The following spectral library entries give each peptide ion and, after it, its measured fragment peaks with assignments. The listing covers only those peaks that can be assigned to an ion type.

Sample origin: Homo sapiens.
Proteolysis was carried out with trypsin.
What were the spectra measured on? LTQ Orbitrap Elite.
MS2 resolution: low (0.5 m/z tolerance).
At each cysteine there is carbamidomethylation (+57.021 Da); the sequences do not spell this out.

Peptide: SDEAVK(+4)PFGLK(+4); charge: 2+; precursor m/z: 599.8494
  590.6;100 = prec-H2O^2
  499.0;60 = y(9)^2
  565.4;35 = y(5)
  490.0;33 = y(9)-H2O^2
  697.5;31 = y(6)
  796.6;24 = y(7)
  403.1;17 = b(4)
  698.5;13 = y(6) 13C
  867.6;13 = y(8)
  566.4;12 = y(5) 13C
  434.3;12 = y(8)^2
  502.3;12 = b(5)
  556.7;11 = y(10)^2
  1048.7;7 = b(10)
  484.2;6 = b(5)-H2O
  679.5;6 = y(6)-H2O
  868.7;6 = y(8) 13C
  203.0;6 = b(2)
  332.1;6 = b(3)
  385.2;5 = b(4)-H2O
  996.7;5 = y(9)
  314.1;4 = b(3)-H2O
  1049.6;3 = b(10) 13C
  349.4;3 = y(6)^2
  935.4;3 = b(9)
  997.7;2 = y(9) 13C
Estimated probability: 99%

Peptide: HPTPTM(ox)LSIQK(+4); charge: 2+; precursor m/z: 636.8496
  628.2;100 = prec-H2O^2
  568.3;20 = y(10)^2
  1038.7;8 = y(9)
  235.0;8 = b(2)
  937.6;6 = y(8)
  1039.7;4 = y(9) 13C
  938.6;3 = y(8) 13C
  1135.7;2 = y(10)
  794.5;2 = b(7)
Estimated probability: 99%

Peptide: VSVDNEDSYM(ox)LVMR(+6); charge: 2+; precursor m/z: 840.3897
  1036.5;100 = y(8)
  921.5;49 = y(7)
  747.5;40 = y(12)^2
  1037.5;39 = y(8) 13C
  671.3;39 = y(5)
  1394.6;36 = y(11)
  831.4;33 = prec-H2O^2
  1165.6;32 = y(9)
  312.0;32 = y(2)
  524.3;31 = y(4)
  1279.5;30 = y(10)
  411.2;24 = y(3)
  922.5;21 = y(7) 13C
  1395.6;19 = y(11) 13C
  1280.7;18 = y(10) 13C
  627.2;18 = b(6)-NH3
  759.3;15 = b(7)
  1369.5;15 = b(12) 13C
  1368.5;15 = b(12)
  644.1;14 = b(6)
  1166.6;13 = y(9) 13C
  672.4;13 = y(5) 13C
  1350.6;12 = b(12)-H2O
  1018.5;9 = y(8)-H2O
  525.2;9 = y(4) 13C
  1499.7;8 = b(13)
  1252.5;8 = b(11)-NH3
  401.1;8 = b(4)
  1269.6;8 = b(11)
  1377.6;8 = y(11)-NH3
Estimated probability: 99%